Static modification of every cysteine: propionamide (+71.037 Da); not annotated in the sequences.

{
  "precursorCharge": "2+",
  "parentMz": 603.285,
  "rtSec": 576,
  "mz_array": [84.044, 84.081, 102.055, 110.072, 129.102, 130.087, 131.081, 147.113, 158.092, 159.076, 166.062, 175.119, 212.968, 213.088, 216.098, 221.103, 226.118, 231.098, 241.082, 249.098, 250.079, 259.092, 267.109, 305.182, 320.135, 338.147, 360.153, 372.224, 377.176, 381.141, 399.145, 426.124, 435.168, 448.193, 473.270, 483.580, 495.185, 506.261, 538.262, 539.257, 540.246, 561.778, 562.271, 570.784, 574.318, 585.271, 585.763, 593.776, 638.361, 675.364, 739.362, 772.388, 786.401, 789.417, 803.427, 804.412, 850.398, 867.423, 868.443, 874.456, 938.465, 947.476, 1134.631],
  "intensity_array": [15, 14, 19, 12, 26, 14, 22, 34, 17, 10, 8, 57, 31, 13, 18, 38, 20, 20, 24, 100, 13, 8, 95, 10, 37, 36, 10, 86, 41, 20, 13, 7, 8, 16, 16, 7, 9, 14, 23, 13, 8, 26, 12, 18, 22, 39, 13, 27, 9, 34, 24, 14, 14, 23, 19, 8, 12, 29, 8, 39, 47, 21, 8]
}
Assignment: EEGTNTTTPQK
Estimated probability: 99%
Could also be: none
Mods: none
Intensity explained: 25%
Bond coverage: 6 of 10
Order not shown by the fragments: G3-N5, P9-Q10
Explained peaks:
84.044	imm. E-H2O
84.081	imm. K-NH3
102.055	a1+
129.102	y1-H2O+
130.087	y1-NH3+
147.113	y1+
231.098	a2+
241.082	b2-H2O+
259.092	b2+
372.224	y3+
473.270	y4+
574.318	y5+
675.364	y6+
772.388	y7-NH3+
947.476	y9+
Looks chimeric with: EHAQSLSM(ox)GTK, 2+, precursor 602.78. Ions: b2+ 267.109, y3+ 305.182, b3+ 338.147, y7+ 739.362, y8+ 867.423, y9+ 938.465

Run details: The biological source of the sample is Bos taurus. Sample details: strain: German Holstein; material: kidney cortex and medulla; medium: total mixed ration, 15% crude protein. Proteins were proteolysed with trypsin. Source instrument: Q Exactive HF.